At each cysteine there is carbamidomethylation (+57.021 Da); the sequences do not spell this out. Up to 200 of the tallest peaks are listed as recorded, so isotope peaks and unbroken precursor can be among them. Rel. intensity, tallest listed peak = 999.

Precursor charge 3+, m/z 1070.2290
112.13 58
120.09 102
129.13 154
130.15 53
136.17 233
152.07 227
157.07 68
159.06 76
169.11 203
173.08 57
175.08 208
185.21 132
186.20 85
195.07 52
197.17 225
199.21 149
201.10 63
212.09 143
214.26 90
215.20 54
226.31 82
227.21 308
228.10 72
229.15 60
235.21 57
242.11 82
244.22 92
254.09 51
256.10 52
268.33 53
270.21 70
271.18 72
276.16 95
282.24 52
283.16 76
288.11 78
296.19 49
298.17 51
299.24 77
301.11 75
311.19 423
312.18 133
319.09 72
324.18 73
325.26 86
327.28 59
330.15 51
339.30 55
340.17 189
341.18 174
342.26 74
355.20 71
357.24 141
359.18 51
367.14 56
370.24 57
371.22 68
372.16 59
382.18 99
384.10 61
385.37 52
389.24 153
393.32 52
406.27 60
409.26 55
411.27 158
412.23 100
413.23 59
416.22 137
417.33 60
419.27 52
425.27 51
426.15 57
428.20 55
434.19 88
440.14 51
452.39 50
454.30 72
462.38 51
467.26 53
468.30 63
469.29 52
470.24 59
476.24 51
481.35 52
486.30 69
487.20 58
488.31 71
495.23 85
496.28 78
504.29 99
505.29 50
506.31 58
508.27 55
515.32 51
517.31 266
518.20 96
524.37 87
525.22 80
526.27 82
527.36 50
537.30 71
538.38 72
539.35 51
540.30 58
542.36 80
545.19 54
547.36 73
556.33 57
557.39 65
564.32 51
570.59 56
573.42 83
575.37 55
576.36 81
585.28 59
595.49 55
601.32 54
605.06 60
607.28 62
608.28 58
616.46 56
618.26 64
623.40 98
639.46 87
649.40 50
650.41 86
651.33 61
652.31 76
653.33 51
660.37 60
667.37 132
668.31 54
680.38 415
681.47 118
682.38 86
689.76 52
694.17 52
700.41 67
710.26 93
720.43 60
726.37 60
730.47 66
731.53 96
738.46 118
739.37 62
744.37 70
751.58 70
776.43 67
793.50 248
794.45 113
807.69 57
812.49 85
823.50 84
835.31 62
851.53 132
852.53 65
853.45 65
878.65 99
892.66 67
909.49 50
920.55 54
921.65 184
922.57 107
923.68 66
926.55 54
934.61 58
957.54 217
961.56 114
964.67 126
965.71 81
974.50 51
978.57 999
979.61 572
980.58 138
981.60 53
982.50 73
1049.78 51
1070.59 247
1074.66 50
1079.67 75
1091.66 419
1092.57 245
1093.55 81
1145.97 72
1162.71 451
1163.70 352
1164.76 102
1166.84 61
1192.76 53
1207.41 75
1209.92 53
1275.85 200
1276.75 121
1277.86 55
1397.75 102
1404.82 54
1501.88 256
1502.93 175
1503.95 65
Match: LDKFYALLDCGTPVNPELALGQIYGATLR
Certainty: 99%
PTMs: only the fixed ones
Calculated monoisotopic mass: 3207.6638 Da
Precursor error: +0.4 ppm
Explained intensity: 37%
Protein match: Probable hypoxanthine oxidase XdhD (xdhD, Q8XD64)
Protein positions: 830-858
Taxon: Escherichia coli
Peak annotations: F immonium 120.09; Y immonium 136.17; y1 175.08; b3 357.24; y3 389.24; b4-H2O 486.30; b4 504.29; y5 517.31; y5 M+1 518.20; b5 667.37; b5 M+1 668.31; y6 680.38; y6 M+1 681.47; b6-H2O 720.43; b6 738.46; b6 M+1 739.37; y7 793.50; y7 M+1 794.45; a7 823.50; b7 851.53; b7 M+1 852.53; y8 921.65; y8 M+1 922.57; y9-NH3 961.56; b8 964.67; b8 M+1 965.71; y9 978.57; y9 M+1 979.61; b9 1079.67; y10 1091.66; y10 M+1 1092.57; y11 1162.71; y11 M+1 1163.70; y12 1275.85; y12 M+1 1276.75; b12 1397.75; y13 1404.82; y14 1501.88; y14 M+1 1502.93

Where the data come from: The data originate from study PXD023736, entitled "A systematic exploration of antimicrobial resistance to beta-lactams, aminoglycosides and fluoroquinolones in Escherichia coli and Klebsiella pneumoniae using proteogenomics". The sample comes from Escherichia coli. Recorded for this sample: material: cell pellet; medium: Mueller-Hinton II broth; time: overnight culture. The digesting enzyme was trypsin. The instrument in this experiment was Orbitrap Fusion Lumos; ions were fragmented by HCD. Fragment tolerance: 0.5 m/z.